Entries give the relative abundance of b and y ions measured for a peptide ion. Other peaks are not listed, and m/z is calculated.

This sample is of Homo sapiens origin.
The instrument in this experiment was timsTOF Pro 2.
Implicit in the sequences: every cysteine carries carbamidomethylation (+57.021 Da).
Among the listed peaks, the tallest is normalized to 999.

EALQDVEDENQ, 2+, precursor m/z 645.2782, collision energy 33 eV
(900.395; 999) b8
(557.257; 978) b5
(261.119; 709) y2
(390.162; 559) y3
(656.325; 494) b6
(505.189; 483) y4
(848.327; 408) y7
(314.171; 322) b3
(785.368; 279) b7
(976.385; 279) y8
(442.230; 247) b4
(634.231; 247) y5
(1029.437; 118) b9

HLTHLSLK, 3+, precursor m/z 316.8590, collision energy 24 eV
(345.190; 999) b6^2
(489.257; 749) b4
(245.132; 638) b4^2
(347.229; 597) y3
(251.150; 569) b2
(352.198; 500) b3

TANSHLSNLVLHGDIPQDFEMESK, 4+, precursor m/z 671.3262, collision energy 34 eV
(494.228; 999) y4
(786.910; 945) b15^2
(730.368; 494) b14^2
(770.339; 379) y6
(766.838; 264) y13^2
(363.187; 256) y3
(234.145; 226) y2
(825.385; 218) b8
(623.271; 214) y5
(624.310; 214) b6
(555.742; 210) y9^2
(1110.477; 207) y9
(672.855; 203) b13^2
(385.673; 199) y6^2
(885.366; 199) y7
(711.342; 195) b7
(469.738; 191) b9^2
(644.344; 191) b12^2
(443.187; 184) y7^2
(938.469; 180) b9
(287.135; 153) b3
(413.196; 149) b8^2
(835.436; 149) b16^2
(511.226; 145) b5
(519.272; 92) b10^2
(1037.537; 88) b10
(1013.424; 80) y8

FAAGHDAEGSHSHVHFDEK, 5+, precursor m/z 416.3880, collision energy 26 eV
(538.251; 999) y4
(242.619; 819) b5^2
(499.738; 709) y8^2
(704.816; 549) y12^2
(391.182; 519) y3
(568.268; 519) y9^2
(740.334; 430) y13^2
(484.230; 410) b5
(998.469; 380) y8
(640.294; 330) y11^2
(611.784; 310) y10^2
(774.378; 270) y6
(276.155; 240) y2
(943.390; 220) b10
(675.310; 210) y5
(911.437; 210) y7
(338.158; 150) y5^2
(670.294; 100) b7

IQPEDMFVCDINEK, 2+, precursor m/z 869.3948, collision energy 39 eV
(618.309; 999) y5
(276.155; 848) y2
(390.198; 575) y3
(714.313; 520) b6
(778.340; 479) y6
(877.408; 438) y7
(242.150; 410) b2
(1496.640; 342) y12
(503.282; 329) y4
(468.245; 301) b4
(1024.477; 178) y8
(960.450; 137) b8

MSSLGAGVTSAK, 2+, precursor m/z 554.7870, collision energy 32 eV
(690.378; 999) y8
(890.494; 653) y10
(305.182; 589) y3
(562.320; 551) y6
(803.462; 448) y9
(977.526; 346) y11
(633.357; 141) y7

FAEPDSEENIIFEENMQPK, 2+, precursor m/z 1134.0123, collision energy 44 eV
(905.352; 999) b8
(1019.395; 734) b9
(1022.461; 632) y8
(746.350; 591) y6
(1135.545; 285) y9
(875.393; 245) y7
(348.155; 224) b3
(560.235; 224) b5

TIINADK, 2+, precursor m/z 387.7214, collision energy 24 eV
(560.304; 999) y5
(447.220; 543) y4
(333.177; 500) y3
(262.140; 329) y2
(215.139; 280) b2
(673.388; 66) y6

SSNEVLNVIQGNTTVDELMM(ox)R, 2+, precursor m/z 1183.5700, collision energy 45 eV
(810.348; 999) y6
(418.157; 842) b4
(909.417; 783) y7
(566.279; 705) y4
(843.421; 705) b8
(744.352; 666) b7
(695.321; 627) y5
(453.195; 509) y3
(1010.465; 470) y8
(322.154; 450) y2
(630.309; 431) b6
(1225.555; 431) y10
(1410.635; 431) y12
(1282.577; 411) y11
(956.505; 215) b9
(1084.563; 215) b10
(1141.585; 215) b11

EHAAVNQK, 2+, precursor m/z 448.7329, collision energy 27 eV
(389.214; 999) y3
(338.146; 838) b3
(630.357; 764) y6
(750.353; 691) b7
(767.416; 691) y7
(409.183; 602) b4
(267.109; 573) b2
(488.283; 470) y4
(559.320; 411) y5
(508.251; 367) b5